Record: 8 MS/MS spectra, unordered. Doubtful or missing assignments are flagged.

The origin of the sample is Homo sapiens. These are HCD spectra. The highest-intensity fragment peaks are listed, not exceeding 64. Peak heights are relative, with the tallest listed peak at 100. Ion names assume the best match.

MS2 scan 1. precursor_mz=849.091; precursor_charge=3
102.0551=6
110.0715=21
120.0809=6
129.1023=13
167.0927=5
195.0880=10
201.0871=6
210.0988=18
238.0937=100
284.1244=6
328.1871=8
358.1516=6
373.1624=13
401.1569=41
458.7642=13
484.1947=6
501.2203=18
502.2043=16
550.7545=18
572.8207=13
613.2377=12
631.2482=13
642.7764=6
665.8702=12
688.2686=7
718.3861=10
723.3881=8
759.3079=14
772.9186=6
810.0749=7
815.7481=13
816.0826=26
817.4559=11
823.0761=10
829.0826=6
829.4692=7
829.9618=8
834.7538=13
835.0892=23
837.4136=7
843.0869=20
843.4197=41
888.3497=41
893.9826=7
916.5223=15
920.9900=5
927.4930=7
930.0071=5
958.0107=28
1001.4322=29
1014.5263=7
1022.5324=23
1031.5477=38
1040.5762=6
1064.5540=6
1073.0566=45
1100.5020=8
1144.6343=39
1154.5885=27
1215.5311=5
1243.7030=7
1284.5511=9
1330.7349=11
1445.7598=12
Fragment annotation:
m/z 102.06: Imm-E
m/z 110.07: Imm-H
m/z 829.96: y15++
m/z 843.09: parent-H2O+++
m/z 843.42: parent-NH3+++
m/z 920.99: y17-H2O++
m/z 930.01: y17++
m/z 1014.53: y9-H2O+
m/z 1064.55: y20-H2O++
Rank 1: [Acetyl]-GHYTEGAELVDSVLDVVRKEAES, weak, 60%; else something else, weak, 40%

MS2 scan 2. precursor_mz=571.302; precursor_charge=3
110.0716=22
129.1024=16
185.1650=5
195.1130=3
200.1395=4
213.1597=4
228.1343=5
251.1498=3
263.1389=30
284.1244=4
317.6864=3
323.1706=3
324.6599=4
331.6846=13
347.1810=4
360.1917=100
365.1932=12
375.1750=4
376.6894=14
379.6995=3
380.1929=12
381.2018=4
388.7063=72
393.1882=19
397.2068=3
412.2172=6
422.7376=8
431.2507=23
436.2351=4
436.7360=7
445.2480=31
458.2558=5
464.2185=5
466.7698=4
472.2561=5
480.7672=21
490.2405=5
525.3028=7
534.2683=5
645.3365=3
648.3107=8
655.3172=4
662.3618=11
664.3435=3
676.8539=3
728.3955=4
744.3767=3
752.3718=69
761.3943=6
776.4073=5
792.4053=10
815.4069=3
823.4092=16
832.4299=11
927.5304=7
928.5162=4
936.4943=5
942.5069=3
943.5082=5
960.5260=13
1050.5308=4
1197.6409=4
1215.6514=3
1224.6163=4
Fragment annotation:
m/z 110.07: Imm-H
m/z 195.11: int PP
m/z 200.14: int NL-CO
m/z 228.13: int NL
m/z 251.15: int LH
m/z 263.14: y2+
m/z 284.12: int PAD
m/z 323.17: b6-NH3++
m/z 331.68: b6++
m/z 360.19: y3+
m/z 365.19: int LHN
m/z 376.69: y7++
m/z 379.70: b7-H2O++
m/z 380.19: b7-NH3++
m/z 388.71: b7++
m/z 393.19: int PGTH
m/z 397.21: int PADL
m/z 412.22: b4+
m/z 436.74: b8-NH3++
m/z 445.25: b8++
m/z 472.26: b9-NH3++
m/z 480.77: b9++
m/z 490.24: int PGTHP
m/z 525.30: b5+
m/z 534.27: int PADLH
m/z 645.34: b6-NH3+
m/z 648.31: int PADLHN
m/z 655.32: y6+
m/z 662.36: b6+
m/z 676.85: b13++
m/z 752.37: y7+
m/z 776.41: b7+
m/z 792.41: y15++
m/z 823.41: y8+
m/z 936.49: y9+
m/z 942.51: b9-H2O+
m/z 943.51: b9-NH3+
m/z 960.53: b9+
m/z 1050.53: y10+
m/z 1197.64: b12-H2O+
m/z 1215.65: b12+
Rank 1: KPADLHNLAPGTHPPF, very strong, 99%

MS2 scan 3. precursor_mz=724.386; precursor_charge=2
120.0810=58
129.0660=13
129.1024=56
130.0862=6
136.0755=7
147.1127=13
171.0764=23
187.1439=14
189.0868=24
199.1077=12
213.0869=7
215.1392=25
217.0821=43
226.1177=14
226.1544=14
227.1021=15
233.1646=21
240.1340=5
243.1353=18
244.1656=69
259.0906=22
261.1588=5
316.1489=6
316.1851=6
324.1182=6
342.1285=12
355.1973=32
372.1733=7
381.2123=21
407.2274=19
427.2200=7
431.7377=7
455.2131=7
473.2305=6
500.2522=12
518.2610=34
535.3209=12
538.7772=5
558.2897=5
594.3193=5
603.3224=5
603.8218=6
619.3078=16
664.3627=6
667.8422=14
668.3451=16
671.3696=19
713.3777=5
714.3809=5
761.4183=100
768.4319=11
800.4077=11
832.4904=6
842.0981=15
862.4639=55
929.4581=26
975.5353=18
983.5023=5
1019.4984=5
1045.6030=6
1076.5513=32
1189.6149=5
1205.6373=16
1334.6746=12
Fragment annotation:
m/z 129.10: y1-H2O+
m/z 130.09: y1-NH3+
m/z 136.08: Imm-Y
m/z 147.11: y1+
m/z 199.11: int TP
m/z 215.14: a2+
m/z 226.15: y2-H2O+
m/z 227.10: int PE
m/z 243.14: b2+
m/z 244.17: y2+
m/z 259.09: int EE
m/z 316.19: int TLT
m/z 355.20: int PEK
m/z 372.17: b3+
m/z 381.21: y6++
m/z 407.23: y3+
m/z 431.74: y7++
m/z 455.21: b4-H2O+
m/z 473.23: b4+
m/z 518.26: int PEKY
m/z 535.32: y4+
m/z 594.32: y10-H2O++
m/z 603.32: y10++
m/z 603.82: y10++ 13C
m/z 664.36: y5+
m/z 667.84: y11++
m/z 668.35: y11++ 13C
m/z 761.42: y6+
m/z 862.46: y7+
m/z 975.54: y8+
m/z 1205.64: y10+
m/z 1334.67: y11+
Rank 1: LEETLTPEKYPK, very strong, 99%

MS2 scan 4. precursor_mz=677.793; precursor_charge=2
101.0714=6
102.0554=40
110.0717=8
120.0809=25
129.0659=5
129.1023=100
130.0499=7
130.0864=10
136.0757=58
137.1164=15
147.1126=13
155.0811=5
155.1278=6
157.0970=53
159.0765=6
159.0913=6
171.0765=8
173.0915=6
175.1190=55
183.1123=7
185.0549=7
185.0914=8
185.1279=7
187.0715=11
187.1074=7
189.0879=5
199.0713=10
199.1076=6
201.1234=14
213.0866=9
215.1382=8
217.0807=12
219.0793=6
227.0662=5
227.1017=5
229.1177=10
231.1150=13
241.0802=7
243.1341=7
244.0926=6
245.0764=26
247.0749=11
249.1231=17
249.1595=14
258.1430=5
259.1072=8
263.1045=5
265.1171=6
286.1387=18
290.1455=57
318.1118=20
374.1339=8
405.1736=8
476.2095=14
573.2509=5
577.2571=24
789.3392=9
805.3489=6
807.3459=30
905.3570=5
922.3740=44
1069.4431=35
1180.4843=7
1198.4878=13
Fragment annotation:
m/z 102.06: Imm-E
m/z 120.08: Imm-F
m/z 129.10: a2+
m/z 155.08: int TA-H2O
m/z 157.10: b2+
m/z 159.08: int AD-CO
m/z 173.09: int TA
m/z 175.12: y1+
m/z 187.07: int AD
m/z 201.12: int VE-CO
m/z 217.08: int DE-CO
m/z 227.07: int DE-H2O
m/z 229.12: int VE
m/z 245.08: int DE
m/z 258.14: a3+
m/z 263.10: int FD
m/z 286.14: b3+
m/z 290.15: y2+
m/z 405.17: y3+
m/z 476.21: y4+
m/z 577.26: y5+
m/z 789.34: y7-H2O+
m/z 807.35: y7+
m/z 922.37: y8+
m/z 1069.44: y9+
m/z 1198.49: y10+
Rank 1: GVEFDETTADDR, very strong, 99%

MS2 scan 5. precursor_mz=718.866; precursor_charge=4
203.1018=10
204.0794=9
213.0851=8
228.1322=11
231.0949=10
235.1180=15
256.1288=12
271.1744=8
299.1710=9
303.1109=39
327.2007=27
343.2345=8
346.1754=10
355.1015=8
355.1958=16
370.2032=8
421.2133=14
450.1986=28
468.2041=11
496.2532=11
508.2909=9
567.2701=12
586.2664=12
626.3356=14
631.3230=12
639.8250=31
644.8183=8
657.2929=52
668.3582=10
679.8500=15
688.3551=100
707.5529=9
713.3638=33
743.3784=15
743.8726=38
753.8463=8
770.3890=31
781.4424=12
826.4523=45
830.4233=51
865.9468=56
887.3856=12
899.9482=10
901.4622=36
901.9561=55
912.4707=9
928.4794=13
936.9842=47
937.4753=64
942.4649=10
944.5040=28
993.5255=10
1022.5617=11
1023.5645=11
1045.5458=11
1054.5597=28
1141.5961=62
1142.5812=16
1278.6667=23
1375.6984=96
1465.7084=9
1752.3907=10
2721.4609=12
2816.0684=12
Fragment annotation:
m/z 203.10: a2+
m/z 213.09: b2-H2O+
m/z 228.13: int VQ
m/z 231.09: b2+
m/z 235.12: int PH
m/z 256.13: int PTG
m/z 271.17: y2-NH3+
m/z 299.17: int AAGV
m/z 303.11: int C[Carbamidomethyl]AA
m/z 327.20: int AALA
m/z 355.20: int PTGV
m/z 468.20: b5-H2O+
m/z 567.27: b6-H2O+
m/z 586.27: int PTGVC[Carbamidomethyl]A
m/z 626.34: y5+
m/z 631.32: y11-NH3++
m/z 639.83: y11++
m/z 679.85: y12-NH3++
m/z 688.36: y12++
m/z 713.36: y6+
m/z 743.38: y13-H2O++
m/z 743.87: y13-NH3++
m/z 826.45: y7+
m/z 830.42: y15++
m/z 865.95: y16++
m/z 887.39: b9+
m/z 901.46: y17++
m/z 901.96: y17++ 13C
m/z 928.48: y18-NH3++
m/z 936.98: y18++
m/z 993.53: y19++
m/z 1054.56: y9+
m/z 1141.60: y10+
m/z 1278.67: y11+
m/z 1375.70: y12+
Rank 1: ETPTGVC[Carbamidomethyl]AALAAAGVQPHSLDLSHNSLR, strong, 90%

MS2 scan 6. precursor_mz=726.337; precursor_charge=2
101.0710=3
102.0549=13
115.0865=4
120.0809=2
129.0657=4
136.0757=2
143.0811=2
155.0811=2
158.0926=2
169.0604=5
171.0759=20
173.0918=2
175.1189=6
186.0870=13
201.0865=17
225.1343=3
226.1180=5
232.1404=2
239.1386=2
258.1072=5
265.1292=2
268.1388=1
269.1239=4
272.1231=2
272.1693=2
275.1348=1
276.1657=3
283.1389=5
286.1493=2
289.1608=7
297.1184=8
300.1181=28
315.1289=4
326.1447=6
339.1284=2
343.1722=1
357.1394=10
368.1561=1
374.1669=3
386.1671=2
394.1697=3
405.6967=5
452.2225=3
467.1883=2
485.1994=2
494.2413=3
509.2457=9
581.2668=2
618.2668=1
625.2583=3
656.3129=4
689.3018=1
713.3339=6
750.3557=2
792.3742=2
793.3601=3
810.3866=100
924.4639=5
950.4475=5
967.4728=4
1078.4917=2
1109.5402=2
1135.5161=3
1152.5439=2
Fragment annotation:
m/z 101.07: Imm-Q
m/z 102.05: Imm-E
m/z 120.08: Imm-F
m/z 136.08: Imm-Y
m/z 155.08: int PG
m/z 158.09: y1-NH3+
m/z 173.09: int AE-CO
m/z 175.12: y1+
m/z 186.09: int GQ
m/z 201.09: int AE
m/z 232.14: y2+
m/z 258.11: int AEG
m/z 289.16: y3+
m/z 297.12: int EGQ-H2O
m/z 315.13: int EGQ
m/z 368.16: int FGY
m/z 386.17: int AEGQ
m/z 405.70: y8++
m/z 452.22: y4+
m/z 509.25: y5+
m/z 656.31: y6+
m/z 713.33: y7+
m/z 793.36: y8-NH3+
m/z 810.39: y8+
Rank 1: [Carbamyl]-GAEGQRPGFGYGGR, strong, 90%

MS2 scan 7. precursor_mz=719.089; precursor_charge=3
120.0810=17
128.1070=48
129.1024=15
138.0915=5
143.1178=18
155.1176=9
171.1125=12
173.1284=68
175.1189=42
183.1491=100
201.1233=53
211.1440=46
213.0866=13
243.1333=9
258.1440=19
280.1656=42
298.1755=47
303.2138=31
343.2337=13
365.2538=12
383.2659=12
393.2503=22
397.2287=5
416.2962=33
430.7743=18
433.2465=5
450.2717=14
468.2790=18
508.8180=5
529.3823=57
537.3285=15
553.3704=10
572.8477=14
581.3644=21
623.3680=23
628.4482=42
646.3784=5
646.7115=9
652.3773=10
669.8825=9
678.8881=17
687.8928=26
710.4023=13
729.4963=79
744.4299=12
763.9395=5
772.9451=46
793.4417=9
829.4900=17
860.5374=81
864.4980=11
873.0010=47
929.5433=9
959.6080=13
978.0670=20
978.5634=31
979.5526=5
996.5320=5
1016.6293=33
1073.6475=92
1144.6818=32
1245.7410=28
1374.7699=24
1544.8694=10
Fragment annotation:
m/z 143.12: int LG-CO
m/z 171.11: int LG
m/z 173.13: a2+
m/z 175.12: y1+
m/z 183.15: int PL-CO
m/z 201.12: b2+
m/z 211.14: int PL
m/z 243.13: int IE
m/z 258.14: int SLG
m/z 280.17: b3-H2O+
m/z 298.18: b3+
m/z 303.21: y2+
m/z 365.25: y6++
m/z 393.25: b4-H2O+
m/z 416.30: y3+
m/z 430.77: y7++
m/z 468.28: int PLSLG
m/z 508.82: y9++
m/z 529.38: y4+
m/z 537.33: y10++
m/z 572.85: y11++
m/z 581.36: int PLSLGI
m/z 623.37: y12++
m/z 628.45: y5+
m/z 678.89: y13-H2O++
m/z 687.89: y13++
m/z 729.50: y6+
m/z 744.43: y14++
m/z 763.94: y15-H2O++
m/z 772.95: y15++
m/z 829.49: y16++
m/z 860.54: y7+
m/z 864.50: y17-NH3++
m/z 873.00: y17++
m/z 929.54: y18++
m/z 959.61: y8+
m/z 978.07: y19++
m/z 978.56: y19++ 13C
m/z 1016.63: y9+
m/z 1073.65: y10+
m/z 1144.68: y11+
m/z 1245.74: y12+
m/z 1374.77: y13+
m/z 1544.87: y15+
Rank 1: VTPLSLGIETAGGVMTVLIKR, very strong, 99%

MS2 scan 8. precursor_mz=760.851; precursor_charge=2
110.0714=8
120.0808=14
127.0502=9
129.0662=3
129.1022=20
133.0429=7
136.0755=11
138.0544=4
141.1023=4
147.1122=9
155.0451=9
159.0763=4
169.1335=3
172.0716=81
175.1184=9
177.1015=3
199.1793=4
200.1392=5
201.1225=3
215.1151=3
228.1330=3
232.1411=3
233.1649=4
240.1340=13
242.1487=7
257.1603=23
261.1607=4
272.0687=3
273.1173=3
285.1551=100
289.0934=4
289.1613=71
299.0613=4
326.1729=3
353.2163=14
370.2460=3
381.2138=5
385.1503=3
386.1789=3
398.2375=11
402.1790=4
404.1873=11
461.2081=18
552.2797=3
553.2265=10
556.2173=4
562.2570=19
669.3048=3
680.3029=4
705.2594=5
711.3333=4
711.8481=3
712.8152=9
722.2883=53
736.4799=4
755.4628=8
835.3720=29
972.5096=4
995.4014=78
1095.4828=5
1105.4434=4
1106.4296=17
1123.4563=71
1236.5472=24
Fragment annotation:
m/z 133.04: Imm-C(cam)
m/z 155.05: b2-NH3+
m/z 159.08: int TG
m/z 172.07: b2+
m/z 200.14: int NL-CO
m/z 215.12: y2-NH3+
m/z 228.13: int NL
m/z 232.14: y2+
m/z 242.15: int LQ
m/z 257.16: a3+
m/z 285.16: b3+
m/z 289.09: int QC[Carbamidomethyl]
m/z 289.16: y3+
m/z 370.25: a4+
m/z 381.21: b4-NH3+
m/z 386.18: y4-H2O+
m/z 398.24: b4+
m/z 402.18: int LQC[Carbamidomethyl]
m/z 404.19: y4+
m/z 461.21: y5+
m/z 553.23: y10-H2O++
m/z 562.26: y6+
m/z 669.30: b6-NH3+
m/z 705.26: y7-NH3+
m/z 722.29: y7+
m/z 835.37: y8+
m/z 995.40: y9+
m/z 1105.44: y10-H2O+
m/z 1106.43: y10-NH3+
m/z 1123.46: y10+
m/z 1236.55: y11+
Rank 1: GNLLQC[Carbamidomethyl]IC[Carbamidomethyl]TGN[Deamidated]GRG, very strong, 99%